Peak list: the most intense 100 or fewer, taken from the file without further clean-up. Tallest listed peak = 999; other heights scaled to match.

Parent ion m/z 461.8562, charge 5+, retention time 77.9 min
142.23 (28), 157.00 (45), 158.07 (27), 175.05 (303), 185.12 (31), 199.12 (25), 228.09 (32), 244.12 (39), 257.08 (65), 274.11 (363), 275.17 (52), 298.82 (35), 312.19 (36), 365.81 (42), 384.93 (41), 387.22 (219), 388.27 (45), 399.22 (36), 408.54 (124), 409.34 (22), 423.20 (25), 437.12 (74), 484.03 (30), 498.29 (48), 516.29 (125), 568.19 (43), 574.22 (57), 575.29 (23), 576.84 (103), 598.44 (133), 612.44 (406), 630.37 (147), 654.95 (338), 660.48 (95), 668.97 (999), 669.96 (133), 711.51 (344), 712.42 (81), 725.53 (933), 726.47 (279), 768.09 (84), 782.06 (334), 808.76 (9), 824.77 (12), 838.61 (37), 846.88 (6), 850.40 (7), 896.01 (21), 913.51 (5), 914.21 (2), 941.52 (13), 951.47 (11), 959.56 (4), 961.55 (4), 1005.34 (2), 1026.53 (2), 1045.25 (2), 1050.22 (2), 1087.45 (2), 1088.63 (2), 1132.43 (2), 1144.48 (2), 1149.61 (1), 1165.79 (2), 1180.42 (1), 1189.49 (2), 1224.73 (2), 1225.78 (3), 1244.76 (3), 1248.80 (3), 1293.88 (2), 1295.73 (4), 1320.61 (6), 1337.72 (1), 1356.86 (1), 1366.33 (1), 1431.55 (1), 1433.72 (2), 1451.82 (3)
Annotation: b12(2+) at 668.97 | b13(2+) at 725.53 | b11(2+) at 612.44 | y2 at 274.11 | b19(3+) at 711.51 | b14(2+) at 782.06 | y1 at 175.05 | y3 at 387.22 | y5 at 630.37 | y4 at 516.29 | b11(3+) at 408.54 | b10(2+) at 576.84 | y2-NH3 at 257.08 | b5 at 574.22 | y4-H2O at 498.29 | y1-H2O at 157.00 | y3+i at 388.27 | b7(2+) at 423.20 | b5+i at 575.29
Best hit: GMNRDDRIHGALLILNELVR (confidence 0.99)
Monoisotopic mass: 2304.2485 Da | Precursor error: -1.7 ppm | Bond coverage: 12 of 19 | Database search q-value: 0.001 | Stretches of unproven order: G1-D5, D6-R7, I8-G10

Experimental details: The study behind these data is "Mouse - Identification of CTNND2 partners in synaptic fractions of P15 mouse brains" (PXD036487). The sample analysed here came from Mus musculus. Sample details: strain: Swiss; material: brain synaptic membrane fraction; time: postnatal day 15. Enzyme: trypsin. Instrument: Orbitrap Fusion (fragmentation by HCD). MS2 resolution: low (0.5 m/z tolerance).